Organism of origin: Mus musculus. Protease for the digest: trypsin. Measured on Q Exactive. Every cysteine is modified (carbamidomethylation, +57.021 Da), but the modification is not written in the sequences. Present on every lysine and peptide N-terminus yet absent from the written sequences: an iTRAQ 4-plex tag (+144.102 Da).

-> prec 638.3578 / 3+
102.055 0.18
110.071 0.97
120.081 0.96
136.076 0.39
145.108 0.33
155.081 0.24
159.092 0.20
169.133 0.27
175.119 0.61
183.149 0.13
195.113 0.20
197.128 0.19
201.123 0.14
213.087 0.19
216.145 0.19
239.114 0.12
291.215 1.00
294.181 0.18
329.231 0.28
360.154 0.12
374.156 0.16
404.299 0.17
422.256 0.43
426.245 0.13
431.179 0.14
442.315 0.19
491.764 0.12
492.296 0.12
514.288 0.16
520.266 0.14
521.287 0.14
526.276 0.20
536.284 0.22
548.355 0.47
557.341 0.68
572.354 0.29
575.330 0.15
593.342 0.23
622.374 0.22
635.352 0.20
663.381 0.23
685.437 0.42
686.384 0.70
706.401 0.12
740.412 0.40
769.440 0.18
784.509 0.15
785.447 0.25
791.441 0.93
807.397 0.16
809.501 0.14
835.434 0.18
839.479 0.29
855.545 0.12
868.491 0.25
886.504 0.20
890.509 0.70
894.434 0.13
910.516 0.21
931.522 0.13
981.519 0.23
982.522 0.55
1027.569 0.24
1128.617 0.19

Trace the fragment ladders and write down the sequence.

Precursor m/z 638.3578, charge 3+, neutral mass 1912.052 Da.

y series, C-terminal residue first, counted from water plus a proton (19.018):
y1 175.119: +156.101 = R
y? 548.355: +373.236 = a gap consistent with K(+144.10) + T
y? 663.381: +115.026 = D
y? 791.441: +128.060 = Q
y? 890.509: +99.068 = V
y? 1027.569: +137.060 = H
y? 1128.617: +101.048 = T
Subtracting the last y ion from MH+: 784.44 = a gap, left open

b ions read from the N-terminal end; the starting point is a proton (1.007):
b1 216.145: +215.138 = A with the terminal +144.10
b2 329.231: +113.086 = L/I
b3 442.315: +113.084 = L/I
b4 557.341: +115.026 = D
b5 686.384: +129.043 = E
b6 785.447: +99.063 = V
b7 886.504: +101.057 = T

So far the sequence reads ALLDEVTHVQD[373.236 Da]R, with masses in place of the unread parts. Any L could be I.

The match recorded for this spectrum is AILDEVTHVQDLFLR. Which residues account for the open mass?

373.236: LFL, 373.237 by calculation
Whole peptide: calculated 1912.054 Da, measured 1912.052.

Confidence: high, 99%
Interpreted peaks:
ion	m/z
Imm-E	102.055
Imm-H	110.071
Imm-F	120.081
tag ion	145.108
y1	175.119
int(VT)	201.123
b1	216.145
int(TH)	239.114
b2	329.231
b3	442.315
y8++	514.288
y4	548.355
b4	557.341
y5	663.381
b5	686.384
b6	785.447
y6	791.441
b7-H2O	868.491
b7	886.504
y7	890.509
y8	1027.569
y9	1128.617